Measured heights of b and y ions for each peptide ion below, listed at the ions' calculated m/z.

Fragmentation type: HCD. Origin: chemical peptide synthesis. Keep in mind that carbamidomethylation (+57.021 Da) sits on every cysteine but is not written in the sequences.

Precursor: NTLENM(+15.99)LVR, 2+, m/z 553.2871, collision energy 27
777.392  100.0 (y6); 890.476  81.6 (y7); 216.098  49.1 (b2); 648.350  46.0 (y5); 175.119  21.9 (y1); 445.742  17.3 (y7(2+));
274.187  11.3 (y2); 329.182  10.9 (b3); 496.266  9.1 (y8(2+)); 387.271  8.3 (y3); 534.307  6.8 (y4); 458.225  4.5 (b4);
991.524  2.8 (y8); 389.200  2.4 (y6(2+)); 324.679  1.9 (y5(2+)); 719.303  1.5 (b6); 931.455  0.8 (b8); 832.387  0.7 (b7)

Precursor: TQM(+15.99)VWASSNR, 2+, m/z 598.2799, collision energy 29
720.342  100.0 (y6); 230.114  77.8 (b2); 534.263  65.7 (y5); 966.446  63.6 (y8); 819.411  57.7 (y7); 377.149  31.0 (b3);
463.226  29.3 (y4); 476.217  22.0 (b4); 175.119  14.1 (y1); 733.334  10.2 (b6); 662.297  8.6 (b5); 376.194  8.0 (y3);
483.727  6.5 (y8(2+))

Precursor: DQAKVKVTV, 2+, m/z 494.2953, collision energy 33
219.134  100.0 (y2); 244.093  98.5 (b2); 744.498  42.5 (y7); 542.293  40.7 (b5); 769.457  29.6 (b7); 673.461  28.5 (y6);
315.130  26.7 (b3); 545.366  24.5 (y5); 446.297  24.5 (y4); 670.388  18.9 (b6); 118.086  17.1 (y1); 435.756  13.0 (b8(2+));
443.225  10.5 (b4); 436.782  8.2 (y8(2+)); 385.232  8.0 (b7(2+)); 372.753  7.1 (y7(2+)); 870.504  5.0 (b8); 318.202  3.5 (y3);
337.234  1.7 (y6(2+)); 335.698  1.5 (b6(2+))

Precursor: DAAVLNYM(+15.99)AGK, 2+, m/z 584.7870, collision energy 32
258.108  100.0 (b3); 812.397  70.7 (y7); 187.071  67.5 (b2); 699.313  33.5 (y6); 911.466  25.3 (y8); 357.177  22.3 (b4);
147.113  11.1 (y1); 982.503  10.3 (y9); 275.171  9.3 (y3); 422.207  7.8 (y4); 204.134  7.4 (y2); 406.702  3.9 (y7(2+));
470.261  2.7 (b5)

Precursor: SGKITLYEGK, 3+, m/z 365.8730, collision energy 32
204.134  100.0 (y2); 147.113  48.6 (y1); 487.287  43.8 (b5); 496.240  40.9 (y4); 333.177  31.3 (y3); 386.240  20.9 (b4);
273.156  14.3 (b3); 600.372  12.4 (b6); 609.324  8.8 (y5); 137.081  8.5 (b3(2+)); 145.061  5.8 (b2); 710.372  4.9 (y6);
823.456  4.6 (y7); 248.624  4.3 (y4(2+))

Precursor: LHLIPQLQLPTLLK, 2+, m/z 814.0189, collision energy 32
364.234  100.0 (b3); 1150.719  62.7 (y10); 251.150  55.0 (b2); 571.381  23.0 (y5); 477.318  14.9 (b4); 1263.803  9.9 (y11);
1376.888  8.4 (y12); 684.465  5.2 (y6); 925.608  3.1 (y8); 1056.656  3.0 (b9); 943.572  2.6 (b8); 575.863  2.6 (y10(2+));
812.524  2.6 (y7); 260.197  2.2 (y2); 757.477  2.0 (y13(2+)); 147.113  2.0 (y1); 373.281  1.7 (y3); 702.430  1.2 (b6);
1053.667  1.2 (y9); 528.832  1.0 (b9(2+)); 472.290  0.9 (b8(2+)); 815.514  0.8 (b7); 1254.757  0.8 (b11); 1367.841  0.8 (b12);
632.405  0.5 (y11(2+)); 474.329  0.5 (y4); 408.261  0.3 (b7(2+)); 627.882  0.3 (b11(2+)); 1480.925  0.2 (b13); 574.371  0.1 (b5)

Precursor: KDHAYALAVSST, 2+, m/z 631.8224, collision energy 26
969.515  100.0 (b9); 870.447  72.1 (b8); 485.261  71.4 (b9(2+)); 435.727  64.3 (b8(2+)); 528.777  52.4 (b10(2+)); 207.098  43.7 (y2);
1056.547  38.2 (b10); 799.410  35.9 (b7); 294.130  29.9 (y3); 120.066  16.9 (y1); 572.293  16.2 (b11(2+)); 615.289  14.1 (b5);
686.326  13.1 (b6); 393.198  11.5 (y4); 452.225  10.1 (b4); 400.208  8.8 (b7(2+)); 464.235  7.5 (y5); 1143.579  5.4 (b11);
381.188  4.4 (b3); 648.356  4.0 (y7); 577.319  3.7 (y6); 811.420  3.1 (y8); 244.129  2.5 (b2); 1019.516  1.9 (y10)

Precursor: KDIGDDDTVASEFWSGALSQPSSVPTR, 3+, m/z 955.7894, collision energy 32
743.405  100.0 (y7); 958.495  59.2 (y9); 373.219  52.9 (y3); 1199.638  21.0 (y12); 1286.670  19.7 (y13); 871.463  19.4 (y8);
1071.579  19.3 (y10); 175.119  18.2 (y1); 1393.612  17.4 (b13); 1246.543  16.5 (b12); 1030.469  12.2 (b10); 372.206  8.5 (y7(2+));
790.349  7.4 (b14(2+)); 646.352  7.3 (y6); 472.288  7.2 (y4); 559.320  7.2 (y5); 1142.616  5.7 (y11); 1472.749  4.9 (y14);
1117.501  4.7 (b11); 529.262  4.6 (b5); 759.316  4.5 (b7); 860.363  4.0 (b8); 244.129  3.0 (b2)

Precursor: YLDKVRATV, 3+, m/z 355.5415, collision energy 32
545.341  100.0 (y5); 673.436  66.1 (y6); 788.462  65.2 (y7); 118.086  49.0 (y1); 446.272  45.6 (y4); 337.221  30.6 (y6(2+));
394.735  29.6 (y7(2+)); 451.277  19.1 (y8(2+)); 219.134  8.1 (y2)

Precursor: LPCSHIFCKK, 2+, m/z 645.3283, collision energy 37
147.113  100.0 (y1); 588.786  85.1 (y9(2+)); 595.266  55.4 (b5); 582.307  54.9 (y4); 275.208  49.6 (y2); 435.238  36.2 (y3);
919.482  35.2 (y7); 1079.512  33.6 (y8); 540.260  31.6 (y8(2+)); 695.391  20.7 (y5); 708.350  18.3 (b6); 832.450  16.9 (y6);
211.144  15.2 (b2); 416.729  12.9 (y6(2+))

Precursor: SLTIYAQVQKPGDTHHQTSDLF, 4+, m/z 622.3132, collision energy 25
166.086  100.0 (y1); 201.123  56.0 (b2); 613.299  47.6 (y16(3+)); 762.710  44.5 (y20(3+)); 954.964  35.3 (y17(2+)); 1036.495  30.2 (y18(2+));
691.333  27.9 (y18(3+)); 302.171  22.1 (b3); 736.694  21.9 (b20(3+)); 279.170  8.5 (y2); 1104.538  6.8 (b20(2+)); 636.978  5.8 (y17(3+));
394.197  5.4 (y3); 729.027  5.3 (y19(3+)); 677.805  5.2 (y12(2+))

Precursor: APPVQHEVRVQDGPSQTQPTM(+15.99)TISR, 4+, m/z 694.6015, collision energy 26
821.419  100.0 (y7); 863.437  36.1 (b16(2+)); 411.213  34.4 (y7(2+)); 609.643  22.1 (b17(3+)); 977.990  21.1 (b18(2+)); 799.408  16.2 (b15(2+));
707.365  13.0 (b13(2+)); 913.961  12.9 (b17(2+)); 533.274  9.2 (b15(3+)); 169.097  9.0 (b2); 575.960  9.0 (b16(3+)); 949.477  6.2 (y8);
724.366  6.1 (y6); 678.855  6.0 (b12(2+)); 623.318  6.0 (y5); 652.329  4.5 (b18(3+)); 1050.525  4.4 (y9); 804.396  4.1 (y21(3+));
476.283  3.9 (y4); 681.838  3.9 (y12(2+)); 262.151  3.2 (y2); 175.119  2.6 (y1); 471.913  2.5 (b13(3+)); 525.766  2.4 (y9(2+));
755.892  2.3 (b14(2+)); 475.242  2.1 (y8(2+)); 312.163  2.0 (y5(2+)); 759.378  1.8 (b7); 869.770  1.8 (y23(3+)); 621.341  1.8 (b11(2+));
1356.702  1.6 (b12); 630.336  1.4 (b6); 504.264  1.3 (b14(3+))

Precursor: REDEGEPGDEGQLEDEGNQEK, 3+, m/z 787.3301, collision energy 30
716.285  100.0 (b6); 948.391  24.7 (y8); 819.348  22.4 (y7); 1061.475  17.7 (y9); 822.853  16.2 (y15(2+)); 575.278  13.9 (y5);
688.302  12.7 (y12(2+)); 704.321  11.6 (y6); 1114.428  11.6 (b10); 870.359  9.5 (b8); 985.386  7.8 (b9); 1299.508  7.1 (b12);
587.242  7.0 (b5); 1246.555  6.7 (y11); 401.178  6.2 (b3); 530.221  5.8 (b4); 706.800  4.8 (b13(2+)); 147.113  4.3 (y1);
1171.450  4.1 (b11); 276.155  4.0 (y2); 650.258  3.4 (b12(2+)); 531.241  3.4 (y9(2+)); 404.214  3.1 (y3); 518.257  3.1 (y4);
557.718  3.0 (b10(2+)); 286.151  1.7 (b2); 813.337  1.5 (b7); 1189.533  1.4 (y10); 1412.592  1.1 (b13); 771.321  1.1 (b14(2+));
1375.597  1.1 (y12); 887.374  1.0 (y16(2+)); 595.270  1.0 (y10(2+)); 1547.646  0.9 (y14); 1490.624  0.8 (y13); 745.816  0.7 (y13(2+));
623.781  0.6 (y11(2+)); 774.326  0.5 (y14(2+))